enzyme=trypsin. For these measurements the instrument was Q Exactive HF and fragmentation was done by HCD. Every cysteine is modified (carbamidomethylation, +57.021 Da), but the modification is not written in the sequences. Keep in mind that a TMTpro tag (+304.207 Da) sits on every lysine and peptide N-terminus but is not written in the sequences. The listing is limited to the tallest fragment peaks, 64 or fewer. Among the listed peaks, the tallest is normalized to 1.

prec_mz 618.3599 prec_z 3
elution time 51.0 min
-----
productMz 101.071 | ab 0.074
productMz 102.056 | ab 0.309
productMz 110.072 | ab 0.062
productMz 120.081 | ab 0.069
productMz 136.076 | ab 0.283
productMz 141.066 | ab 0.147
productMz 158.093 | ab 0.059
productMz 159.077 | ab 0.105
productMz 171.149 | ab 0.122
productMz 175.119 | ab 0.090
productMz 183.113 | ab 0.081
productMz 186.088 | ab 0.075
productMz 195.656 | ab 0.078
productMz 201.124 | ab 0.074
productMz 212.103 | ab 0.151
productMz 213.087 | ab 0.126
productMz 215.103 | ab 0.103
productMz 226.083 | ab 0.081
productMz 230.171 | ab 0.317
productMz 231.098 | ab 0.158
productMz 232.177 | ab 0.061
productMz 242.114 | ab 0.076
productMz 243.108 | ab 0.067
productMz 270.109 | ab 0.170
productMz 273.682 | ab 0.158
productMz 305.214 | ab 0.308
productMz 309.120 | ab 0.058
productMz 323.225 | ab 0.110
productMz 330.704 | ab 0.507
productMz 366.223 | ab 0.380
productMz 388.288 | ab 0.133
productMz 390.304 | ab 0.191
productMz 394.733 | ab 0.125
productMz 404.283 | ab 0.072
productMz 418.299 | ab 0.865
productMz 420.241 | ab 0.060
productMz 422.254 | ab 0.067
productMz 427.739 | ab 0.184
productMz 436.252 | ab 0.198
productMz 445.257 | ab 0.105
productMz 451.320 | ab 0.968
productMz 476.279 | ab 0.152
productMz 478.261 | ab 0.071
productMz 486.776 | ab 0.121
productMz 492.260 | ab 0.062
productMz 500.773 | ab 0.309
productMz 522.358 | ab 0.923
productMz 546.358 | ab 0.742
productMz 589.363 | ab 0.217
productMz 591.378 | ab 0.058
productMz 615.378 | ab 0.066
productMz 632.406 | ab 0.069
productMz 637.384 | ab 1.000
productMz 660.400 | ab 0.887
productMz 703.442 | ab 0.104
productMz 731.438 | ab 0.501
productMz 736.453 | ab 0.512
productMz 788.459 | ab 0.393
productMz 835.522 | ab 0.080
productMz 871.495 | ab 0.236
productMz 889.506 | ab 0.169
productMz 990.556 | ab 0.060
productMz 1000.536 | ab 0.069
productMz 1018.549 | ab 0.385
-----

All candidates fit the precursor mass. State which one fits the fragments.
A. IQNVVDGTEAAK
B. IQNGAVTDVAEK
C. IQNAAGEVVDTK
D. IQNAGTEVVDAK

The answer is IQNAGTEVVDAK, option D.

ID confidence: 0.99
Ions assigned: 637.384 -> y3, 451.320 -> y1, 522.358 -> y2, 660.400 -> b3, 418.299 -> b1, 546.358 -> b2, 736.453 -> y4, 731.438 -> b4, 788.459 -> b5, 1018.549 -> b7, 102.056 -> imm(E), 305.214 -> intact tag, 871.495 -> b6-H2O, 390.304 -> a1, 889.506 -> b6, 231.098 -> TE internal, 141.066 -> GT-H2O internal, 213.087 -> TE-H2O internal, 159.077 -> GT internal, 703.442 -> a4, 215.103 -> VD internal, 835.522 -> y5, 186.088 -> NA internal, 101.071 -> imm(Q), 632.406 -> a3, 1000.536 -> b7-H2O, 243.108 -> QN internal, 990.556 -> a7, 158.093 -> NA-CO internal